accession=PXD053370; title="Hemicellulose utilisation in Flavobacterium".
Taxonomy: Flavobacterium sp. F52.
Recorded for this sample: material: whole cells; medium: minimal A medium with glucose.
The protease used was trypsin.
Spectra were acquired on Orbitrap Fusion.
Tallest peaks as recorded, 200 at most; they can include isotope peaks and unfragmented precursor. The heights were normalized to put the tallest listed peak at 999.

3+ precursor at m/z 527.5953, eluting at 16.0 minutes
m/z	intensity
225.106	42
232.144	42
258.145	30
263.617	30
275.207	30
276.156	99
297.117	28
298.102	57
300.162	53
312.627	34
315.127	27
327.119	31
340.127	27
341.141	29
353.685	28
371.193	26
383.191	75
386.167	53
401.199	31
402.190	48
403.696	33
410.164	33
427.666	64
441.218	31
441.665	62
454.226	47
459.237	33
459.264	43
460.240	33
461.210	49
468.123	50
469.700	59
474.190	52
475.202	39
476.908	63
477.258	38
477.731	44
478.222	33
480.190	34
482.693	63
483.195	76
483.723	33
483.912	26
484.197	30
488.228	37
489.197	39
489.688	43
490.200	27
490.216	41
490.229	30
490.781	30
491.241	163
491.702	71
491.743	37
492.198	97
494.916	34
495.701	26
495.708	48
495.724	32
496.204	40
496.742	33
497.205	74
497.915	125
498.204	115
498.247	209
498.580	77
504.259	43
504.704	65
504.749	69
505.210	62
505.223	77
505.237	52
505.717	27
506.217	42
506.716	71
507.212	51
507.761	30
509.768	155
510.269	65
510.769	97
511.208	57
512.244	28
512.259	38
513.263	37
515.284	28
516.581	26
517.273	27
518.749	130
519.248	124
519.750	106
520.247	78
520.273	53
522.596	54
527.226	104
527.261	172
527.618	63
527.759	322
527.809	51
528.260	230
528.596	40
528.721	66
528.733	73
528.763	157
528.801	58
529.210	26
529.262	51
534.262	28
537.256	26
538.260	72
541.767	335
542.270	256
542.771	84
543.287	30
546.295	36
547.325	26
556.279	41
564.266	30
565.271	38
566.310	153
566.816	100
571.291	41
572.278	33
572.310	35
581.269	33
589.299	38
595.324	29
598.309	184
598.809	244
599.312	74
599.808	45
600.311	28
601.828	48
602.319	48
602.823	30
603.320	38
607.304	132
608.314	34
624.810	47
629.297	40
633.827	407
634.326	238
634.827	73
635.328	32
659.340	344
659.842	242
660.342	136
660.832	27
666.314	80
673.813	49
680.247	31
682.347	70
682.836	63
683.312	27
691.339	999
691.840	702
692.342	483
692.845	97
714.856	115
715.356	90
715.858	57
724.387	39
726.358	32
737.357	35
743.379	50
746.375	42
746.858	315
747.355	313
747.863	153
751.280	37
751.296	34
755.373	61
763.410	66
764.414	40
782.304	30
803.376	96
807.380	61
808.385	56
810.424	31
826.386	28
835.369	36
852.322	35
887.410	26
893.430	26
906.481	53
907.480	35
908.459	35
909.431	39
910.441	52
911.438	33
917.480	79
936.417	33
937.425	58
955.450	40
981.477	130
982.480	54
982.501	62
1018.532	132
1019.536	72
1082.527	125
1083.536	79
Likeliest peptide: AQDAITAM(ox)RPYAEK
Conf.: 99%
Next best: -
Molecular formula: C67H109N19O23S
Calculated monoisotopic mass: 1579.7664 Da
Precursor mass error: -1.5 ppm
Bonds covered: 10 of 13
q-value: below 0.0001
Neutral mass: 1579.764 Da
Labelled peaks:
* 276.16 = y(2)
* 607.30 = y(5)
* 763.41 = y(6)
* 910.44 = y(7)
* 981.48 = y(8)
* 491.24 = y(8)++
* 1082.53 = y(9)
* 541.77 = y(9)++
* 598.31 = y(10)++
* 633.83 = y(11)++
* 691.34 = y(12)++
* 755.37 = y(13)++
* 315.13 = b(3)
* 386.17 = b(4)
* 258.15 = y(2)-H2O
* 589.30 = y(5)-H2O
* 746.38 = y(6)-NH3
* 917.48 = y(8)-CH4SO
* 1018.53 = y(9)-CH4SO
* 509.77 = y(9)-CH4SO++
* 566.31 = y(10)-CH4SO++
* 601.83 = y(11)-CH4SO++
* 659.34 = y(12)-CH4SO++
* 682.84 = y(12)-NH3++
* 746.86 = y(13)-NH3++
* 297.12 = b(3)-H2O
* 298.10 = b(3)-NH3
* 401.20 = internal M(ox)RP
* 491.74 = y(8)++ isotope
* 510.27 = y(9)-CH4SO++ isotope
* 542.27 = y(9)++ isotope
* 542.77 = y(9)++ 2nd isotope
* 566.82 = y(10)-CH4SO++ isotope
* 598.81 = y(10)++ isotope
* 599.31 = y(10)++ 2nd isotope
* 599.81 = y(10)++ 3rd isotope
* 634.33 = y(11)++ isotope
* 634.83 = y(11)++ 2nd isotope
* 635.33 = y(11)++ 3rd isotope
* 659.84 = y(12)-CH4SO++ isotope
* 660.34 = y(12)-CH4SO++ 2nd isotope
* 691.84 = y(12)++ isotope
* 692.34 = y(12)++ 2nd isotope
* 692.85 = y(12)++ 3rd isotope
* 747.36 = y(13)-NH3++ isotope
* 747.86 = y(13)-NH3++ 2nd isotope
* 764.41 = y(6) isotope
* 911.44 = y(7) isotope
* 982.48 = y(8) isotope
* 1019.54 = y(9)-CH4SO isotope
* 1083.54 = y(9) isotope